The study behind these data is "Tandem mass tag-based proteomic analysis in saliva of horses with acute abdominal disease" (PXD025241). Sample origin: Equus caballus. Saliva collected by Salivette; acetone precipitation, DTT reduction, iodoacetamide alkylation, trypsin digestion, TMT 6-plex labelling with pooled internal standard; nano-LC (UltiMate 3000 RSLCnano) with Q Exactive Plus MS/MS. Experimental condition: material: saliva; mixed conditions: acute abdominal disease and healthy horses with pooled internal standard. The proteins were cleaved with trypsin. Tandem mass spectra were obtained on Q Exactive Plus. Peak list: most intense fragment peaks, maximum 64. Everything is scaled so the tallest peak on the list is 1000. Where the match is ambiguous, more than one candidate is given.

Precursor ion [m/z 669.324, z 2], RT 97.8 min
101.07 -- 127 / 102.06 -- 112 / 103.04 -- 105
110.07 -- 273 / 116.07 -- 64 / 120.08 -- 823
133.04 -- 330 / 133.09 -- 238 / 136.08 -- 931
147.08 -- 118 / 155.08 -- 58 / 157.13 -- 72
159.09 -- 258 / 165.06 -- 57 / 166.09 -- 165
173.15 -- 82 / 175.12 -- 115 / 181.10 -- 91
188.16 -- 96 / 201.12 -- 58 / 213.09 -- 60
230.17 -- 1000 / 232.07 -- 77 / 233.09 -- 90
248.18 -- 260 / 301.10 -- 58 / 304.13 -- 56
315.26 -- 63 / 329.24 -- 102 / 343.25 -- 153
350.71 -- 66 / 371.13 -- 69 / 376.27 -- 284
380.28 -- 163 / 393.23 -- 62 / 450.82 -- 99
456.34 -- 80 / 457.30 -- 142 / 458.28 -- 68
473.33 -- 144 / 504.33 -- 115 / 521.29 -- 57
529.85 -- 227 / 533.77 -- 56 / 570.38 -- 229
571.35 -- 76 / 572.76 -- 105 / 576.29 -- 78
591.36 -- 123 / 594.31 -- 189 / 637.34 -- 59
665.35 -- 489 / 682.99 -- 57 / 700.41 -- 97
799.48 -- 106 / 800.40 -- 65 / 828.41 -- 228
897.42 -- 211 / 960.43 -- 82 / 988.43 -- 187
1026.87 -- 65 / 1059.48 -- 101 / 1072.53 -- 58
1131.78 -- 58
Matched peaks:
  166.09 y1 +F
  393.23 b1 +[TMT6plex]-Y
  594.31 b3 +NS
  665.35 b4 +A
  828.41 b5 +Y
  1059.48 b7 +C[Carbamidomethyl]A
  576.29 b3-H2O
  120.08 imm F
  133.04 imm C(cam)
  136.08 imm Y
  230.17 whole tag
Peptide call: [TMT6plex]-YNSAYC[Carbamidomethyl]ALF
Reliability: 99%
Other candidates: none
Mods: a TMT 6/10/11-plex tag on the N-terminus and carbamidomethylation on C6; Chemical formula: C59[13C]4H89N12[15N]O17S; Calculated monoisotopic mass: 1336.6325 Da; Bonds covered: 6 of 8; Protein's organism: Equus caballus; Stretches of unproven order: N2-S3, C6-A7